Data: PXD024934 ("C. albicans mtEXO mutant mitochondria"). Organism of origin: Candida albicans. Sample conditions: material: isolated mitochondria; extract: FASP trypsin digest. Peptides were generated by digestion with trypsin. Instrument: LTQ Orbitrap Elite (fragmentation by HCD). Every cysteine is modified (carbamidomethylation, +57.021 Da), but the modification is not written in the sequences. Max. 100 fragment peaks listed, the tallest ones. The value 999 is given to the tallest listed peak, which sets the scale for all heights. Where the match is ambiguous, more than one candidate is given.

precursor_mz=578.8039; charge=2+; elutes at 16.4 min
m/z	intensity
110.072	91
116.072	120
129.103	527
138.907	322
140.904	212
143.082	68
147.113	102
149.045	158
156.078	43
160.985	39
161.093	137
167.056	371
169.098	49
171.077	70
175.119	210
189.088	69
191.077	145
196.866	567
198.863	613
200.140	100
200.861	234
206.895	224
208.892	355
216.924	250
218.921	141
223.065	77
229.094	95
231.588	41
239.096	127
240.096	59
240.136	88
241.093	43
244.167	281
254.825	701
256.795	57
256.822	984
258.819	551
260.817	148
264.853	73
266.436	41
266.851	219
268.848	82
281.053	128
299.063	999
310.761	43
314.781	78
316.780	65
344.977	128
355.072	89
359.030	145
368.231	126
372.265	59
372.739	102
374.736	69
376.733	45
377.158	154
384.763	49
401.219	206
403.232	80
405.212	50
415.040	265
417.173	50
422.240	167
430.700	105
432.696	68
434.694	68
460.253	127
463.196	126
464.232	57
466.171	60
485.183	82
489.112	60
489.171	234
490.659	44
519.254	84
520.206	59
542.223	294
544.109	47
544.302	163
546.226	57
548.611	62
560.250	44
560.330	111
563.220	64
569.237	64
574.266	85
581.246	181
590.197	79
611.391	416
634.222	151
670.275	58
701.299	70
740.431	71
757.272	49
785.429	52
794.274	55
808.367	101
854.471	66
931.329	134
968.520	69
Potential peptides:
1. STNNEPAAKPK 90%
Modified residues: none | Formula: C48H81N15O18 | Monoisotopic mass: 1155.5884 Da | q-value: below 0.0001 | From protein: Cu-binding protein (SCO1, A0A1D8PTX2) | Protein positions: 38-48 | Species: Candida albicans | Observed mass: 1155.593 Da | Residues whose order the peaks leave open: S1-T2, P6-A8
Annotated peaks: y1-H2O at 129.103; y1 at 147.113; a2 at 161.093; b2-H2O at 171.077; b2 at 189.088; y2 at 244.167; y3 at 372.265; b4 at 417.173; y6 at 611.391; y7 at 740.431; y8 at 854.471; y9 at 968.520